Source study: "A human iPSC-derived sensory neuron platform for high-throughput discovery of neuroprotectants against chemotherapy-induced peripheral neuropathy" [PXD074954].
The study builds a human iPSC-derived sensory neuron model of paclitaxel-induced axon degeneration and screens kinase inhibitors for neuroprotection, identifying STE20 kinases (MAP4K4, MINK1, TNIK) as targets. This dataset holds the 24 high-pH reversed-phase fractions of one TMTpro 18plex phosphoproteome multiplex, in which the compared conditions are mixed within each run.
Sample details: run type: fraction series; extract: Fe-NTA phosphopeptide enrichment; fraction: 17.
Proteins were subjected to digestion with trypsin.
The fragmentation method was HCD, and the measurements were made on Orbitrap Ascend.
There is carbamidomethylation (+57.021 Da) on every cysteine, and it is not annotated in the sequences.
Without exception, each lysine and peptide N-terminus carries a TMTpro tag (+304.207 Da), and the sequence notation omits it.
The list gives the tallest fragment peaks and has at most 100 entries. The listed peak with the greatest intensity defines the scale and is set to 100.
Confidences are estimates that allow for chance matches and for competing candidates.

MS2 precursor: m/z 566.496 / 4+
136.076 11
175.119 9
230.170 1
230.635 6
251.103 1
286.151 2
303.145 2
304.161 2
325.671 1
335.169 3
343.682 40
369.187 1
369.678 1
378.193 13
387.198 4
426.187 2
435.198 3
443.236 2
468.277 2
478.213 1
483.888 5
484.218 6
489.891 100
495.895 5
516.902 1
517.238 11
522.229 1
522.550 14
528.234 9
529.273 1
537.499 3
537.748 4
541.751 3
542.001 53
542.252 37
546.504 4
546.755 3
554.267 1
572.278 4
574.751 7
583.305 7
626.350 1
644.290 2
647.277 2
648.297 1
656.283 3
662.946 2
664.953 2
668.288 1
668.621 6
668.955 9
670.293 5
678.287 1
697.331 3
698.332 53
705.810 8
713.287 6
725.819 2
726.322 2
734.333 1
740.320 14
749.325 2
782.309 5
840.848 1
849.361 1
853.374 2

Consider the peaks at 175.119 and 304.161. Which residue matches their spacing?
Gap 129.042: glutamate (E), residue mass 129.043.

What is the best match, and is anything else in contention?
YDDYRDYDS[+79.9663]PERER [99%]

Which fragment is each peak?
mz,ion
136.076,Imm-Y
175.119,y1
230.635,y3^2
286.151,y2-H2O
304.161,y2
335.169,y5-NH3^2
343.682,y5^2
378.193,y6-H3PO4^2
435.198,int(DYR)
443.236,y3-NH3
468.277,b1
517.238,y8-H3PO4^2
522.550,y11^3
542.001,precursor-H3PO4^4
542.252,precursor-H3PO4^4 iso1
572.278,y4-NH3
574.751,y9-H3PO4^2
583.305,b2
648.297,b7^2
698.332,b3
705.810,b8^2
734.333,y11-H3PO4^2
740.320,b9-H3PO4^2
849.361,y13-H3PO4^2
853.374,b11-H3PO4^2

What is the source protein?
RNA-binding protein 5 (RBM5, P52756), residues 51 to 64.